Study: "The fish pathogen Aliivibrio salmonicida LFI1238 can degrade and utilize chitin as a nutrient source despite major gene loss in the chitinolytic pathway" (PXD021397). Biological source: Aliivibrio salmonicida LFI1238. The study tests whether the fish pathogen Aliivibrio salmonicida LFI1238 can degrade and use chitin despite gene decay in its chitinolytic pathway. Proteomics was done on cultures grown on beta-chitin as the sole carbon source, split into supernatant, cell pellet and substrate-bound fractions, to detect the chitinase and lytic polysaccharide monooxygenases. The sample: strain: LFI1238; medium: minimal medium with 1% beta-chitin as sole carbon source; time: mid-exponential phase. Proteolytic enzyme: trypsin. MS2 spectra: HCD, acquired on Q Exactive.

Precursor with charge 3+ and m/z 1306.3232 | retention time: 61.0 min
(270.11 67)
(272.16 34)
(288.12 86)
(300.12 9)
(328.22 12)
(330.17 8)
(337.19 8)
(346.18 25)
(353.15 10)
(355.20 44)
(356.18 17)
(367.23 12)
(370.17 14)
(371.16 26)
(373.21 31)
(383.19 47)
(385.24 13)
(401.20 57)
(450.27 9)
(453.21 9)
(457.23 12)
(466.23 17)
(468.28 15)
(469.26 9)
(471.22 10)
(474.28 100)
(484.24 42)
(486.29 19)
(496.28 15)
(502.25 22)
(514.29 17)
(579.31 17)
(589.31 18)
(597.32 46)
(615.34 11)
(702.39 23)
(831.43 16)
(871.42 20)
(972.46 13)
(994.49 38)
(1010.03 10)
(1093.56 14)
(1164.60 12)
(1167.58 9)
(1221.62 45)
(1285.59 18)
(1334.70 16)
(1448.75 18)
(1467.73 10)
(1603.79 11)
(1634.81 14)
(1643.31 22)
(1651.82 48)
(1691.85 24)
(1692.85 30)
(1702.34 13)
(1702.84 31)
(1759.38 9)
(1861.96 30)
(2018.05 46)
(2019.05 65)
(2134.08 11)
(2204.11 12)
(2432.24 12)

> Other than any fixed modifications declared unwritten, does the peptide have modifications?
No reportable modification.

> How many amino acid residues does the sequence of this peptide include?
It contains 38 residues.

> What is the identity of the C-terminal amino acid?
R (arginine).

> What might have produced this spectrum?
ESALLTPTGNTTALDVEADGVGLGWNLGAVYELDKGNR (confidence 99%)

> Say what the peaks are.
474.28,y4
288.12,b3
270.11,b3-H2O
2019.05,y19 13C
401.20,b4
1651.82,y32++
383.19,b4-H2O
2018.05,y19
597.32,b6-H2O
1221.62,y11
994.49,y8
272.16,int(SAL)
373.21,a4
1702.84,y33++ 13C
1861.96,y17
1692.85,y15 13C
346.18,y3
1691.85,y15
702.39,y6
1643.31,y32-NH3++
486.29,a5
1448.75,y13
589.31,y5
514.29,b5
1334.70,y12
831.43,y7
496.28,b5-H2O
1093.56,y9
370.17,int(PTGN)
385.24,int(SALL)
1702.34,y33++
457.23,int(LDVE)
2204.11,y21
1164.60,y10
328.22,int(LLT)
615.34,b6
471.22,int(PTGNT)
1467.73,b15-H2O